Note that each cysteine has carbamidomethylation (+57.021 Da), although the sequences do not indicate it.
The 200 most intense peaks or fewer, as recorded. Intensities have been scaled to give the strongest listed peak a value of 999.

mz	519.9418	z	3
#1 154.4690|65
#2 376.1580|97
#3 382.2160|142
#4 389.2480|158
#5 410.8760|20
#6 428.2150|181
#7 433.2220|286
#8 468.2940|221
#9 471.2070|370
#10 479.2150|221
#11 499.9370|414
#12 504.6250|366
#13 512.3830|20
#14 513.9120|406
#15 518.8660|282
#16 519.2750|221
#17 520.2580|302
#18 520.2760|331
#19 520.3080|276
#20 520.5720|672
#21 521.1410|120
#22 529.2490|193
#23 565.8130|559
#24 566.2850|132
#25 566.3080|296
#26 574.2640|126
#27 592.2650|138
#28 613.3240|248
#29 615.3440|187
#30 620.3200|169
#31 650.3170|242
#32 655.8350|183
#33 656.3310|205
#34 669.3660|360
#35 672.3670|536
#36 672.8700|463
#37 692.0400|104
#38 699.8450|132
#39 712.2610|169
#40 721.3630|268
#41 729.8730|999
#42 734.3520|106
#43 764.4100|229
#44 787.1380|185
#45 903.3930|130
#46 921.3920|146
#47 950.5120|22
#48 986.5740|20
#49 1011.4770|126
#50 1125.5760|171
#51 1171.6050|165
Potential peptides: {"VDNVYGDRHLITR": 0.90}
Chemical formula: C67H108N22O21; Precursor error: -1.5 ppm; Backbone bonds with an ion: 5 of 12; Measured neutral mass: 1556.804 Da; Residues whose order the peaks leave open: Y5-L10, I11-R13
Annotation: 389.2480 -> y3, 565.8130 -> y9 2+, 615.3440 -> y10 2+, 672.3670 -> y11 2+, 729.8730 -> y12 2+, 428.2150 -> b4, 950.5120 -> y8-NH3, 721.3630 -> y12-NH3 2+, 574.2640 -> b5-NH3, 672.8700 -> y11 2+ 13C

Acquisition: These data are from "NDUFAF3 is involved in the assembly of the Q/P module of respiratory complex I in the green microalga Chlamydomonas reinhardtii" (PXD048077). The specimen is from Chlamydomonas reinhardtii. Sample details: material: purified mitochondria; extract: immunoprecipitation eluate. The digestion used trypsin. MS used: Q Exactive.